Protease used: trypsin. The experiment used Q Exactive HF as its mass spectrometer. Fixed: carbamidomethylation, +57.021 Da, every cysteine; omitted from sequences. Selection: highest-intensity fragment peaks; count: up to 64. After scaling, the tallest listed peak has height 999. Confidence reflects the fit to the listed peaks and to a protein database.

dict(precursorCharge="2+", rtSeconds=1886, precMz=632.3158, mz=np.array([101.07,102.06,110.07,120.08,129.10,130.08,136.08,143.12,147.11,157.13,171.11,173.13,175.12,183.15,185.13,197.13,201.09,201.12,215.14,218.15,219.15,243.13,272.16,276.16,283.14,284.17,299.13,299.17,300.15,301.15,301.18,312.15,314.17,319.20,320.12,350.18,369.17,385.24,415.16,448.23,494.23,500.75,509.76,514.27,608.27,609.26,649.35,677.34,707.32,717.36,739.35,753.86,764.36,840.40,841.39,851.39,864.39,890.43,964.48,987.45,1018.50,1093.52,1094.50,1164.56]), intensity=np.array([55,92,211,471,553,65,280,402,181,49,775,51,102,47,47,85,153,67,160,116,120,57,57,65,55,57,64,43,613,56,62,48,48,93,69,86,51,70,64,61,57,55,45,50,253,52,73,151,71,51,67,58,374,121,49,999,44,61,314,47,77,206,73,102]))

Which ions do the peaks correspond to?
102.06 [E immonium], 129.10 [y_1-H2O], 130.08 [y_1-NH3], 143.12 [a_2], 147.11 [y_1], 171.11 [b_2], 201.09 [internal-AE], 201.12 [y_2-NH3], 215.14 [internal-EI-CO], 218.15 [y_2], 243.13 [internal-EI], 272.16 [a_3], 300.15 [b_3], 301.18 [y_3-H2O], 319.20 [y_3], 608.27 [y_5], 764.36 [y_7], 851.39 [y_8], 964.48 [y_9], 1093.52 [y_10], 1164.56 [y_11]

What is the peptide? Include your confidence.
VAEISGVCETAK
Certainty: confident

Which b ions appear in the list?
b2 and b3.

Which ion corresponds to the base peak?
m/z 851.39 is labelled y_8, which refers to the last 8 residues (SGVCETAK), charge 1+.

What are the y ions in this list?
y1, y2, y3, y5, y7, y8, y9, y10 and y11.

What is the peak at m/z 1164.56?
The ion observed at m/z 1164.56 is y_11. It represents the last 11 residues (AEISGVCETAK), charge 1+.